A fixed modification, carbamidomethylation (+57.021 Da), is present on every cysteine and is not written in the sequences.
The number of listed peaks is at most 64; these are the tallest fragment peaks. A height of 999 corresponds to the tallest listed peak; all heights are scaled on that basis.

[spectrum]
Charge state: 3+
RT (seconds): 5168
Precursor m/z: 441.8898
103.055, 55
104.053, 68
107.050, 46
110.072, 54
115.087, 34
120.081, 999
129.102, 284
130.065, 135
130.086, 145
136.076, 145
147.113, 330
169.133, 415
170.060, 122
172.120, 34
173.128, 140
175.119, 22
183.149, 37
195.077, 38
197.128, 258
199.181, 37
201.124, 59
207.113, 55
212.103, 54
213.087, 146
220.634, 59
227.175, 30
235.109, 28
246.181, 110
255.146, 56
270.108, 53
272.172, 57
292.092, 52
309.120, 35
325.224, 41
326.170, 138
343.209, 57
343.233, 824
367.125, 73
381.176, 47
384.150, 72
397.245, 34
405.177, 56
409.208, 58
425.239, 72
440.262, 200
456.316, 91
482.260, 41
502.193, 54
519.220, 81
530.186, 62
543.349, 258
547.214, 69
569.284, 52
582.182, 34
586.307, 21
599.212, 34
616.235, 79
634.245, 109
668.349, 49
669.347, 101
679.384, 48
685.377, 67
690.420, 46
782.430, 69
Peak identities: 147.113 y1 +K | 246.181 y2 +V | 343.233 y3 +P | 172.120 y3++ | 456.316 y4 +I | 543.349 y5 +S | 690.420 y6 +F | 212.103 b2 +NP | 384.150 b4 +N[Deamidated]G | 547.214 b5 +Y | 634.245 b6 +S | 129.102 y1-H2O | 130.086 y1-NH3 | 325.224 y3-H2O | 195.077 b2-NH3 | 309.120 b3-H2O | 367.125 b4-NH3 | 530.186 b5-NH3 | 616.235 b6-H2O | 519.220 a5 | 169.133 int PV-CO | 173.128 int SI-CO | 197.128 int PV | 201.124 int SI | 207.113 int SF-CO | 213.087 int PN[Deamidated] | 235.109 int SF | 270.108 int PN[Deamidated]G | 397.245 int SIPV | 120.081 immonium F | 136.076 immonium Y
Proposed sequence: NPN[Deamidated]GYSFSIPVK, 0.75 / N[Deamidated]PNGYSFSIPVK, 0.20
Same sequence; the site is what is uncertain.
From protein: Apolipoprotein B-100 (APOB, P04114) | Species: Homo sapiens | Observed mass: 1322.648 Da

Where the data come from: Sampled organism(s): Homo sapiens. Sample conditions: extract: depleted plasma, basic reversed-phase peptide fraction; fraction: 1. The peptides come from proteins digested with trypsin. Spectra were acquired by HCD fragmentation.